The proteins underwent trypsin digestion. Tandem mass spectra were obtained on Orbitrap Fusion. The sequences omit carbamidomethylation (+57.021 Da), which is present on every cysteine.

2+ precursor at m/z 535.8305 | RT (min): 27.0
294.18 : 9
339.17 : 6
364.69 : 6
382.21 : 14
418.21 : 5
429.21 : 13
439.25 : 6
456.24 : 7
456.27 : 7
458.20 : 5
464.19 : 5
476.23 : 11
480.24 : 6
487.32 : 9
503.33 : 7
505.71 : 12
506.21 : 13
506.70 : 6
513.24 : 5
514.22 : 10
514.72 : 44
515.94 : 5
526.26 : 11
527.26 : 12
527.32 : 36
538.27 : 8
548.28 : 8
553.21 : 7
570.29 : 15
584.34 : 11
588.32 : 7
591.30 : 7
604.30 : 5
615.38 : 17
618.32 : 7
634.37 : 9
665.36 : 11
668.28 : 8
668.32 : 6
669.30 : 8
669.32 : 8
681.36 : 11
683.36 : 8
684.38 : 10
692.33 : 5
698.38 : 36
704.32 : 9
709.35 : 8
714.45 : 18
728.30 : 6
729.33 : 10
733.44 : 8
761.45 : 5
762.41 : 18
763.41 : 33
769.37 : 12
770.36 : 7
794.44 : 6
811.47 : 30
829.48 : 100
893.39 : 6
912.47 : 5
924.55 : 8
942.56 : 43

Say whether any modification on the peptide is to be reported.
Modifications to report: none.

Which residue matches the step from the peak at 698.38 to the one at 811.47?
Here the gap is 113.09, a match for leucine or isoleucine (L/I) with its residue mass of 113.08.

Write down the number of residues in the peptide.
It contains 9 residues.

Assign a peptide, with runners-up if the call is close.
KIDVQNLIK
Estimated probability: 0.99

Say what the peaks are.
829.48 = y_7, 942.56 = y_8, 698.38 = b_6, 527.32 = prec-NH3++, 811.47 = b_7, 714.45 = y_6, 615.38 = y_5, 584.34 = b_5, 681.36 = b_6-NH3, 487.32 = y_4, 924.55 = b_8, 456.24 = IDVQ internal, 439.25 = b_4-NH3, 794.44 = b_7-NH3

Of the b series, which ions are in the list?
b5, b6, b7 and b8.

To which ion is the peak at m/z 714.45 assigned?
The signal at m/z 714.45 corresponds to y_6, namely the last 6 residues (VQNLIK), charge 1+.

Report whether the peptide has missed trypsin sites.
1 missed, following K1.